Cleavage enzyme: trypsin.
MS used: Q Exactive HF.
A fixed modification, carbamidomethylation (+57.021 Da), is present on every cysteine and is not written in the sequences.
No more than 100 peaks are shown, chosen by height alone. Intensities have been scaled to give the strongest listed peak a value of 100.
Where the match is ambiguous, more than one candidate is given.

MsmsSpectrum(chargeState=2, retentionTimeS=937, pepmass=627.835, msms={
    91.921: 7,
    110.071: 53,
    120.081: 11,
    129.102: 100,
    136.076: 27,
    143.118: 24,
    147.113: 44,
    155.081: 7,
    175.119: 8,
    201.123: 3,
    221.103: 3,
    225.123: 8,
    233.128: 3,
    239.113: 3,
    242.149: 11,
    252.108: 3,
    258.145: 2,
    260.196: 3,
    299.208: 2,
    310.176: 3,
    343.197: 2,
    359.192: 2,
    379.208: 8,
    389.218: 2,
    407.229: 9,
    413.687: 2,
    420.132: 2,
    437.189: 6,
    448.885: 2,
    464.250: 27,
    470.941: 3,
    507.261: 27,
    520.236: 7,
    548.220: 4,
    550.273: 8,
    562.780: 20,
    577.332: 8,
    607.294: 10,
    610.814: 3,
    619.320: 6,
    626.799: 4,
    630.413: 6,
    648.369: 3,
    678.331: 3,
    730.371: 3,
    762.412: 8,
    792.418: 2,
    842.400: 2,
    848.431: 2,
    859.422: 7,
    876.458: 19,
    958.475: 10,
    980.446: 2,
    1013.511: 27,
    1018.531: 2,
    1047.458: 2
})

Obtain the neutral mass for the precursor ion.
The expression (m/z − 1.00728) × 2 evaluates to 1253.655 Da.

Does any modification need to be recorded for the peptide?
No modification to report.

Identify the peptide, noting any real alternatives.
IQHNNAIGPYK (firm, 99%)

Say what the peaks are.
  110.071 immonium H
  129.102 y1-H2O
  136.076 immonium Y
  147.113 y1
  155.081 GP internal
  225.123 b2-NH3
  242.149 b2
  252.108 HN internal
  310.176 y2
  379.208 b3
  389.218 y3-H2O
  407.229 y3
  437.189 HNNA internal
  464.250 y4
  507.261 y9(2+)
  562.780 y10-NH3(2+)
  577.332 y5
  607.294 b5
  619.320 precursor-NH3(2+)
  648.369 y6
  678.331 b6
  762.412 y7
  848.431 b8
  859.422 y8-NH3
  876.458 y8
  1013.511 y9

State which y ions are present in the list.
y1, y2, y3, y4, y5, y6, y7, y8 and y9.